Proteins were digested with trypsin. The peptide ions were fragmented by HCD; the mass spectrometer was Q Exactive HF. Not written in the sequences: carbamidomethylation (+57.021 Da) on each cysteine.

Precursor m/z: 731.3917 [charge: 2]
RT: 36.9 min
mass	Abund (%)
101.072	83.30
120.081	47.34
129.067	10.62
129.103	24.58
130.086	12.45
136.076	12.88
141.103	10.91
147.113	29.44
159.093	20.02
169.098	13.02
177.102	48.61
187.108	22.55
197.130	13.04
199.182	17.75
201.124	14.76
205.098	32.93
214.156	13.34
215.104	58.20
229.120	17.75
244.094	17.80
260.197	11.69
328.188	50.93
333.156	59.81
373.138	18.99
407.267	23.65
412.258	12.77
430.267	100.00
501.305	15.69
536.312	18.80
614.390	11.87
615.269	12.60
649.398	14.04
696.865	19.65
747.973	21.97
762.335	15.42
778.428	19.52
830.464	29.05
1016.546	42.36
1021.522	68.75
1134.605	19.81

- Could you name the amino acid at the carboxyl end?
  K, that is, lysine.

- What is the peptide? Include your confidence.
  GFQIWTDLAPSVK - very high

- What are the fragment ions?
  imm(Q) at 101.072 | imm(F) at 120.081 | y1-H2O at 129.103 | y1-NH3 at 130.086 | AP-CO internal at 141.103 | y1 at 147.113 | imm(W) at 159.093 | AP internal at 169.098 | a2 at 177.102 | SV internal at 187.108 | DL-CO internal at 201.124 | b2 at 205.098 | DL internal at 229.120 | b3 at 333.156 | y4-H2O at 412.258 | y4 at 430.267 | y5 at 501.305 | y6 at 614.390 | y8 at 830.464 | y9 at 1016.546